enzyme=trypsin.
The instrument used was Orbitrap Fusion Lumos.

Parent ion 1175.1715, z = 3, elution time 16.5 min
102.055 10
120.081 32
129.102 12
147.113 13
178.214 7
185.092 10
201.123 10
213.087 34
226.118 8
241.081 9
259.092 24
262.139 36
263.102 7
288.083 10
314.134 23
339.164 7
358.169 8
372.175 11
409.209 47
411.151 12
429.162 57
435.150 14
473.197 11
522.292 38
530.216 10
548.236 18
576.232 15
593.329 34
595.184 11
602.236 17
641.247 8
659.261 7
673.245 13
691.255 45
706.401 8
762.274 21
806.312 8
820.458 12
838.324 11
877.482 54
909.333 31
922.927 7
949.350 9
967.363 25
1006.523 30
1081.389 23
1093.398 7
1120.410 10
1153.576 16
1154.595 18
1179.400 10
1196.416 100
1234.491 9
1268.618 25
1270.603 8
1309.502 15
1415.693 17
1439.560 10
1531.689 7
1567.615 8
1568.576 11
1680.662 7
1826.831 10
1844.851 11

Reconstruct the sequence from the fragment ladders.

Given a precursor m/z of 1175.1715 and a charge of 3+, the neutral mass equals 3522.493 Da.

For the y series, read from the C-terminus and start from water plus a proton (19.018):
y1 147.113: +128.095 = K
y2 262.139: +115.026 = D
y3 409.209: +147.070 = F
y4 522.292: +113.083 = L/I
y5 593.329: +71.037 = A
y6 706.401: +113.072 = L/I
y7 820.458: +114.057 = N
y8 877.482: +57.024 = G
y9 1006.523: +129.041 = E
y10 1153.576: +147.053 = F
y11 1268.618: +115.042 = D
y12 1415.693: +147.075 = F
Step from the final y ion to the whole peptide (MH+): 2107.81 = a gap, not read here

We read the b series from the N-terminus, starting from a proton (1.007):
b 358.169: +357.162 = a gap, not read here
b 473.197: +115.028 = D
b 602.236: +129.039 = E
b 762.274: +160.038 = C(+57.02)
b 909.333: +147.059 = F
b 1081.389: +172.056 = a gap that fits D + G (order open)
b 1196.416: +115.027 = D
b 1309.502: +113.086 = L/I
b 1680.662: +371.160 = a gap, not read here

The complement of y 1415.693 lies 428.15 from b 1680.662: a gap, not read here

Partial sequence: (357.162 Da)DEC(+57.02)F(172.056 Da)DL(371.160 Da)(428.15 Da)FDFEGNLALFDK. L stands for leucine or isoleucine, which have the same mass.

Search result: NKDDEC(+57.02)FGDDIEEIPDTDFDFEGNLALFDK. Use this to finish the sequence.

NKD accounts for the 357.162 gap (calc. 357.165).
GD accounts for the 172.056 gap (calc. 172.048).
EEI accounts for the 371.160 gap (calc. 371.169).
PDTD accounts for the 428.15 gap (calc. 428.154).
Its calculated mass is 3522.493 Da, and the precursor gives 3522.493.

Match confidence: secure
Peaks accounted for:
102.06: imm. E
120.08: imm. F
129.10: y1-H2O+
147.11: y1+
185.09: int. PD-CO
213.09: int. PD
226.12: b2-NH3+
241.08: int. EE-H2O
259.09: int. EE
262.14: y2+
263.10: int. DF
288.08: int. GDD
314.13: int. PDT
358.17: b3+
372.18: int. IEE
409.21: y3+
429.16: int. PDTD
435.15: int. FGDD
473.20: b4+
522.29: y4+
576.23: int. PDTDF
593.33: y5+
602.24: b5+
691.26: int. PDTDFD
706.40: y6+
762.27: b6+
820.46: y7+
877.48: y8+
909.33: b7+
949.35: b8-NH3+
1006.52: y9+
1081.39: b9+
1153.58: y10+
1179.40: b10-NH3+
1196.42: b10+
1268.62: y11+
1309.50: b11+
1415.69: y12+
1567.62: b13+
1680.66: b14+
1826.83: y16-NH3+